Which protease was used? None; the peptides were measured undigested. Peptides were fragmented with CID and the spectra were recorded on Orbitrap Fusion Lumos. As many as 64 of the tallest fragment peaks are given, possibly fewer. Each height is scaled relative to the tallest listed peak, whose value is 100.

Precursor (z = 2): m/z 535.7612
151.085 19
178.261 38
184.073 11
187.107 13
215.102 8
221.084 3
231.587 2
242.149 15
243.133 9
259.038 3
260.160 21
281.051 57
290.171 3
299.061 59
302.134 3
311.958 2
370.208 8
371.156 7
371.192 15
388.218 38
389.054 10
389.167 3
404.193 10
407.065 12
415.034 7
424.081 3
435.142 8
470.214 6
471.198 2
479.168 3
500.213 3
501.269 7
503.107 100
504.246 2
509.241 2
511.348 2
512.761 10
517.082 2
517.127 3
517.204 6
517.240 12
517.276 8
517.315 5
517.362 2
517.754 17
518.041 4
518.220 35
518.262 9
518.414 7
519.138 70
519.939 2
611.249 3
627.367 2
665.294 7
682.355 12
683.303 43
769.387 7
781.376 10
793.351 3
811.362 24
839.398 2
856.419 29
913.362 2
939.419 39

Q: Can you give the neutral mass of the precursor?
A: That works out to 1069.508 Da: (m/z − 1.00728) × 2.

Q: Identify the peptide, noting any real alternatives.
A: DVSSFFQQI
How sure: almost certain, 99%

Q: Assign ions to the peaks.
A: 187.11 a2, 215.10 b2, 242.15 y2-H2O, 243.13 y2-NH3, 260.16 y2, 302.13 b3, 370.21 y3-H2O, 371.16 b4-H2O, 371.19 y3-NH3, 388.22 y3, 389.17 b4, 404.19 int. FQQ, 517.28 y4-H2O, 518.22 b5-H2O, 518.26 y4-NH3, 665.29 b6-H2O, 682.36 y5, 683.30 b6, 769.39 y6, 793.35 b7-H2O, 811.36 b7, 839.40 y7-NH3, 856.42 y7, 939.42 b8

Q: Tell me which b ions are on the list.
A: b2, b3, b4, b6, b7 and b8.